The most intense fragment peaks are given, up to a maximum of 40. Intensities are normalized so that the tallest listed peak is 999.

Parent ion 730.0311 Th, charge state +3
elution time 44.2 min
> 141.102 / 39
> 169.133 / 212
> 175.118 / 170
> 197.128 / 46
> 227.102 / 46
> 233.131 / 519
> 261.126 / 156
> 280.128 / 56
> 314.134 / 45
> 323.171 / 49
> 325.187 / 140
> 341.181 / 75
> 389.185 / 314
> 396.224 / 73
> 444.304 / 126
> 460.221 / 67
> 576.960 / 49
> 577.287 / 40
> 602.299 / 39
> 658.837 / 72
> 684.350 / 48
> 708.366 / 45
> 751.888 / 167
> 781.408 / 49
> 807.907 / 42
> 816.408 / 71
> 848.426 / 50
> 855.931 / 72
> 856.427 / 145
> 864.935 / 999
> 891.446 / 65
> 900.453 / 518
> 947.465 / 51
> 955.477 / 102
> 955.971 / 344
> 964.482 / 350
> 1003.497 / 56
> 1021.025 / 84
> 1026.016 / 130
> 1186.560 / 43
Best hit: M(+15.99)LQAPESVLAEH(+15.99)YQDLRR
Chance of being right: 70%
Fragment annotation:
y1: 175.118
y3: 444.304
y7: 1003.497
y9++: 602.299
y10++: 658.837
y11++: 708.366
y12++: 751.888
y13++: 816.408
y14++: 864.935
y15++: 900.453
y16++: 964.482
y17++: 1021.025
b2: 261.126
b3: 389.185
b4: 460.221
y9-NH3: 1186.560
y14-H2O++: 855.931
y14-NH3++: 856.427
y15-H2O++: 891.446
y16-H2O++: 955.477
y16-NH3++: 955.971
b2-CH4SO: 197.128
b3-CH4SO: 325.187
b4-CH4SO: 396.224
a2: 233.131
int. PE: 227.102
int. PES: 314.134

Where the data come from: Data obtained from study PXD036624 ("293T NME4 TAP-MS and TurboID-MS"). The sample comes from Homo sapiens. Sample details: strain: HEK293T; material: cells; treatment: bait: NME4. enzyme=trypsin. Acquisition details: instrument Q Exactive HF, fragmentation HCD.